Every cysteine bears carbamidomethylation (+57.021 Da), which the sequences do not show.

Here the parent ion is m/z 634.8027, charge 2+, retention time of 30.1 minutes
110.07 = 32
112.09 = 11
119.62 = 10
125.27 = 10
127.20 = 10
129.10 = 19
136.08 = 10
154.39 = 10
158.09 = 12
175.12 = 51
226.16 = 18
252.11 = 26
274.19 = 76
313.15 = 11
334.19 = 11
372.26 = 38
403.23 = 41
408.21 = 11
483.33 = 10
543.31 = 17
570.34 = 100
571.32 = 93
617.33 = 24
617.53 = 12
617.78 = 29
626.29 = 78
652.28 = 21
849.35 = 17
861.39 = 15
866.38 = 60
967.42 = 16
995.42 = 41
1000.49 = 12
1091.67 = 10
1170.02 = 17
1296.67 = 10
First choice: NHREDVDEVR 0.99
Monoisotopic mass: 1267.5905 Da
Precursor error: +0.3 ppm
Share of listed intensity explained: 54%
Cleavages seen: 6 of 9
Observed mass: 1267.591 Da
Peptide ends: one end was not made by the enzyme
Stretches of unproven order: N1-H2, E4-D5, V6-D7
Ions assigned:
110.07 = 32 imm H
112.09 = 11 imm R-NH3
119.62 = 10 ?
125.27 = 10 ?
127.20 = 10 ?
129.10 = 19 ?
136.08 = 10 ?
154.39 = 10 ?
158.09 = 12 y1-NH3
175.12 = 51 y1
226.16 = 18 ?
252.11 = 26 b2
274.19 = 76 y2
313.15 = 11 ?
334.19 = 11 ?
372.26 = 38 ?
403.23 = 41 y3
408.21 = 11 b3
483.33 = 10 ?
543.31 = 17 ?
570.34 = 100 ?
571.32 = 93 ?
617.33 = 24 y5
617.53 = 12 ?
617.78 = 29 ?
626.29 = 78 p-NH3 2+
652.28 = 21 b5
849.35 = 17 b7-NH3
861.39 = 15 y7
866.38 = 60 b7
967.42 = 16 a8
995.42 = 41 b8
1000.49 = 12 ?
1091.67 = 10 ?
1170.02 = 17 ?
1296.67 = 10 ?

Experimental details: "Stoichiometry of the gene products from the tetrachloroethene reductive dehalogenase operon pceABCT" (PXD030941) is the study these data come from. Source species: Dehalobacter restrictus. Digestion: trypsin. The fragmentation method was HCD, and the measurements were made on Orbitrap Exploris 480.